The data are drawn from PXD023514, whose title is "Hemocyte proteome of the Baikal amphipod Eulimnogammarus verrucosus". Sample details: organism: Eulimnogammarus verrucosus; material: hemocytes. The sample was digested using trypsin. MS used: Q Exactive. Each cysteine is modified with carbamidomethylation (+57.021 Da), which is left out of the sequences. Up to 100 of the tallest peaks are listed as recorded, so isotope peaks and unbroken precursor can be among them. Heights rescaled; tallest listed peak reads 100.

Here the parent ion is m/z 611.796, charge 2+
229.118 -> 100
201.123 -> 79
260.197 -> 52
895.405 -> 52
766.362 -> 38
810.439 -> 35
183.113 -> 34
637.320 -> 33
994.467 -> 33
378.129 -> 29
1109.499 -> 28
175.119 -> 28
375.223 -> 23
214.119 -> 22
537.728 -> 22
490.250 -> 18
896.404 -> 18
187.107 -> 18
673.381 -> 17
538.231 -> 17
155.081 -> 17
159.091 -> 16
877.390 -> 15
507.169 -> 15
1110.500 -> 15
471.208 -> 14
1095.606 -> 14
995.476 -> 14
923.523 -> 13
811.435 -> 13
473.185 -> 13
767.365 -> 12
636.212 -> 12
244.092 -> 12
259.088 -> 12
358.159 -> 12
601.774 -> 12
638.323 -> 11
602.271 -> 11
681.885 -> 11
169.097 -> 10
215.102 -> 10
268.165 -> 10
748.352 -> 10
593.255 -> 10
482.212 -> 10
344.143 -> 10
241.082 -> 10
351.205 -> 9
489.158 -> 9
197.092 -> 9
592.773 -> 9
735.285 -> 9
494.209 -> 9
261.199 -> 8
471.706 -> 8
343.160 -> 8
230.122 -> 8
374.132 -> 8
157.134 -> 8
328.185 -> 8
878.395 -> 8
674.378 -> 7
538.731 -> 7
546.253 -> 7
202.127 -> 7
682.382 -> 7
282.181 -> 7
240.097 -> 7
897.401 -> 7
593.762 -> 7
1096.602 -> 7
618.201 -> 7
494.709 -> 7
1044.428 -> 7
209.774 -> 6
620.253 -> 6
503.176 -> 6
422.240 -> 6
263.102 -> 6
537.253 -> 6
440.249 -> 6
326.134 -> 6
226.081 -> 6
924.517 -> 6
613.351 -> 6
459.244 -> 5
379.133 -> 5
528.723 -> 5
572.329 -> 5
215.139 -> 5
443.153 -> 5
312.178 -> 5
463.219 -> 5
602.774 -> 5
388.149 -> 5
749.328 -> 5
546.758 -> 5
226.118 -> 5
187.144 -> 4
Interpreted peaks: 187.107 (internal DV-CO); 201.123 (a2); 202.127 (a2+i); 215.102 (internal DV); 229.118 (b2); 230.122 (b2+i); 260.197 (y2); 261.199 (y2+i); 263.102 (internal FD); 326.134 (internal DVE-H2O); 328.185 (b3); 344.143 (internal DVE); 358.159 (internal VEE); 375.223 (y3); 378.129 (internal FDD); 379.133 (internal FDD+i); 473.185 (internal DVEE); 490.250 (y4); 507.169 (internal EFDD); 546.253 (y9-H2O^2); 546.758 (y9-H2O^2+i); 637.320 (y5); 638.323 (y5+i); 748.352 (y6-H2O); 749.328 (y6-NH3); 766.362 (y6); 767.365 (y6+i); 877.390 (y7-H2O); 878.395 (y7-H2O+i); 895.405 (y7); 896.404 (y7+i); 897.401 (y7+2i); 994.467 (y8); 995.476 (y8+i); 1109.499 (y9); 1110.500 (y9+i)
First choice: LDVEEFDDIK
Certainty: 99%
Intensity explained: 53%
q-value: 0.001